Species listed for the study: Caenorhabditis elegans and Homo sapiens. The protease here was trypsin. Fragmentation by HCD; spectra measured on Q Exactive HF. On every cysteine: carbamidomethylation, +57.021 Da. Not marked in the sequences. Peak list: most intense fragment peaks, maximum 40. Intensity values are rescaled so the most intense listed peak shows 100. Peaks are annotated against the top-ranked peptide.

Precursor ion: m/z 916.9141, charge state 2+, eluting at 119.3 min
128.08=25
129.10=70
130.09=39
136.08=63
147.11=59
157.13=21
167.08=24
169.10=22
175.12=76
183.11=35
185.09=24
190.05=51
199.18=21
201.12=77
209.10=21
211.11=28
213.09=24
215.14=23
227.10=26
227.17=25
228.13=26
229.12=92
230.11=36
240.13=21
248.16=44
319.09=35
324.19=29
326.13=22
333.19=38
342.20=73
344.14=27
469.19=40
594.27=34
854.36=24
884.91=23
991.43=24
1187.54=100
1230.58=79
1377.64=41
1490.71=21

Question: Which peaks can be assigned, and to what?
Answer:
y_1	175.12
y_3	333.19
y_7	854.36
y_8	991.43
y_10	1187.54
y_10^2+	594.27
b_1	190.05
b_2	319.09
b_4-CH4SO	469.19
parent-CH4SO^2+	884.91
internal EVD-H2O	326.13
internal EVD	344.14
imm. Y	136.08

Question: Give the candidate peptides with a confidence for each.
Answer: [Acetyl]-M[Oxidation]EVDLPVHNEYDASR
P(correct): 0.99

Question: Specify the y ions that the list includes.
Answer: y1, y3, y7, y8 and y10.

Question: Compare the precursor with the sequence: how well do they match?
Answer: Calc. m/z 916.9096, error +4.9 ppm.